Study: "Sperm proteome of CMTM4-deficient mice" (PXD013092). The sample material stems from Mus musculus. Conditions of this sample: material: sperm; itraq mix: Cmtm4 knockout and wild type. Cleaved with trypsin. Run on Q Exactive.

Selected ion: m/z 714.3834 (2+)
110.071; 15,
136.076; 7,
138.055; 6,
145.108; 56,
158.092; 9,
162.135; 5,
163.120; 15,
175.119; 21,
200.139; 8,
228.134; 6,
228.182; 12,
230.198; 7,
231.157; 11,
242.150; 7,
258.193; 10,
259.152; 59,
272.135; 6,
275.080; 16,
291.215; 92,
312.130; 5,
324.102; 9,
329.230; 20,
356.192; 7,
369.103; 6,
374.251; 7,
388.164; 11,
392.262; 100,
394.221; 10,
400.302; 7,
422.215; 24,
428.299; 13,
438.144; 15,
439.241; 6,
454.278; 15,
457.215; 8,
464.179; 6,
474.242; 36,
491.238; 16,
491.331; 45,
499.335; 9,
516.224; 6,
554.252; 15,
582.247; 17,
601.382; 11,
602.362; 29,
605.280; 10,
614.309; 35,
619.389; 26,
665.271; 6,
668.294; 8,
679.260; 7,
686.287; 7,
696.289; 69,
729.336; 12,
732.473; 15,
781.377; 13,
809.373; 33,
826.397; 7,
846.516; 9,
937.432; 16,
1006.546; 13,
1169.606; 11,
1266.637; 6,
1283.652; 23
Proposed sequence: (+144.10)-NYC(+57.02)NIQVTK(+144.10) (almost certain, 99%)
Formula: C56[13C]6H102N16[15N]2O18S; Calculated mass: 1426.7482 Da; Matched intensity: 69%; Bond coverage: 8 of 8; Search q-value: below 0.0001; Protein match: Coatomer subunit delta (Arcn1, Q5XJY5); Species: Mus musculus
Peak labels:
ion	m/z
y1	291.22
y2	392.26
y3	491.33
y4	619.39
y5	732.47
y6	846.52
y7	1006.55
y8	1169.61
b1	259.15
b2	422.22
b3	582.25
b4	696.29
b5	809.37
b6	937.43
y2-H2O	374.25
y4-H2O	601.38
y4-NH3	602.36
b4-NH3	679.26
a1	231.16
a2	394.22
a3	554.25
a4	668.29
a5	781.38
internal NI-CO	200.14
internal NI	228.13
internal IQ	242.15
internal C(+57.02)N	275.08
internal YC(+57.02)	324.10
internal NIQ	356.19
internal C(+57.02)NI	388.16
internal YC(+57.02)N	438.14
internal C(+57.02)NIQ	516.22
Y immonium	136.08
intact tag	145.11